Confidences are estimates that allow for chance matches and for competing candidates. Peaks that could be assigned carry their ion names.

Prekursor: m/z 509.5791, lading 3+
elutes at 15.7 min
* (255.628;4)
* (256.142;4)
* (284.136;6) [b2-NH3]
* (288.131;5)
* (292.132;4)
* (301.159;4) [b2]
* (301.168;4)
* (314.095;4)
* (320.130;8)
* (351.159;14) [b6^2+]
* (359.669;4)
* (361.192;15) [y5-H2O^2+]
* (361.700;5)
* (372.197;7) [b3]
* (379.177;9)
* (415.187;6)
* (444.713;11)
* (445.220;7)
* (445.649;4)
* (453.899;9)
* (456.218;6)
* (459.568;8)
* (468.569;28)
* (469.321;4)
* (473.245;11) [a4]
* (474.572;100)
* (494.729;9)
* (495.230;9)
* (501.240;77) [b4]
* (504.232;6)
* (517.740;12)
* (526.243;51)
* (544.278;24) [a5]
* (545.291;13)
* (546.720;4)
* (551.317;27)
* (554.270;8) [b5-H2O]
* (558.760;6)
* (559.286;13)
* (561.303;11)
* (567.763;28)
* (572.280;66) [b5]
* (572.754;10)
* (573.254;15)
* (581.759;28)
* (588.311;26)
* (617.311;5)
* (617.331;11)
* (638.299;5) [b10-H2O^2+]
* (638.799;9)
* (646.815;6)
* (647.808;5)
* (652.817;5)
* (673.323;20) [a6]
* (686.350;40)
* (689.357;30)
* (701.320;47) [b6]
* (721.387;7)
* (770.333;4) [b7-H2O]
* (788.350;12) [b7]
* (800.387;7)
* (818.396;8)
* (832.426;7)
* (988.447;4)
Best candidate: [Carbamidomethyl]-SRAEAESWYRSK (confidence 30%)

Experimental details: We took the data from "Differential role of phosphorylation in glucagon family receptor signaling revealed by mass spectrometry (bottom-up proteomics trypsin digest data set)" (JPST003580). Sample origin: Homo sapiens. Experimental condition: strain: FreeStyle 293-F; material: cells; treatment: vehicle (DMSO); time: 10 min. Peptides were generated by digestion with trypsin.